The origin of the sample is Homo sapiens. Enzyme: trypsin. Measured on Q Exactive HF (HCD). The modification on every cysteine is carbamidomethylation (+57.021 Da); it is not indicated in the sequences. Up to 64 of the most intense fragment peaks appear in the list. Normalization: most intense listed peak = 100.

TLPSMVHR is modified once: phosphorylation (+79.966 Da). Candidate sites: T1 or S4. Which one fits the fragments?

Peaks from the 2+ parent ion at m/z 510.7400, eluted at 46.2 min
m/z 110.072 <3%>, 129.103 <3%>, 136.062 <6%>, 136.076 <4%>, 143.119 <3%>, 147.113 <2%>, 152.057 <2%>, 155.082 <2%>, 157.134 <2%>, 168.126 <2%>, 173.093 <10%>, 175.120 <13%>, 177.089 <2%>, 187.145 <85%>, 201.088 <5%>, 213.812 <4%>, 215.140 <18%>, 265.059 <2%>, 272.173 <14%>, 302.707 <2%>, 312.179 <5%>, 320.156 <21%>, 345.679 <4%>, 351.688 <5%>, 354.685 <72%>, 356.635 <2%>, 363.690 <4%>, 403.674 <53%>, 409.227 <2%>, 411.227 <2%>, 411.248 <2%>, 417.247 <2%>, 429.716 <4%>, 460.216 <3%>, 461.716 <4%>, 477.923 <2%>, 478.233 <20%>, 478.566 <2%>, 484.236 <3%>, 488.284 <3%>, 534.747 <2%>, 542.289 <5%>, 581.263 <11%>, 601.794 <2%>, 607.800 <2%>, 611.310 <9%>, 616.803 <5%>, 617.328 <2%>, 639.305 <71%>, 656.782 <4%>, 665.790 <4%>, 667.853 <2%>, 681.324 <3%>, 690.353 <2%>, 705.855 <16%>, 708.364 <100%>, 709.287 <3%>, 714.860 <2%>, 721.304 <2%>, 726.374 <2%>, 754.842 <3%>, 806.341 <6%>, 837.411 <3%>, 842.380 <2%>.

The signal assigned to b(2)+ at 215.140, y(6)++ at 403.674 and y(6)+ at 806.341 is compatible with S4 and not with T1. TLPS[Phospho]MVHR, with S4 as the site.

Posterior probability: 0.99
Fragment assignments:
  110.072 immonium H
  175.120 y(1)+
  187.145 a(2)+
  215.140 b(2)+
  265.059 int PS[Phospho]
  312.179 y(2)+
  354.685 y(6)-H3PO4++
  403.674 y(6)++
  411.227 y(7)-H3PO4++
  411.248 y(3)+
  460.216 y(7)++
  542.289 y(4)+
  611.310 y(5)-H3PO4+
  708.364 y(6)-H3PO4+
  806.341 y(6)+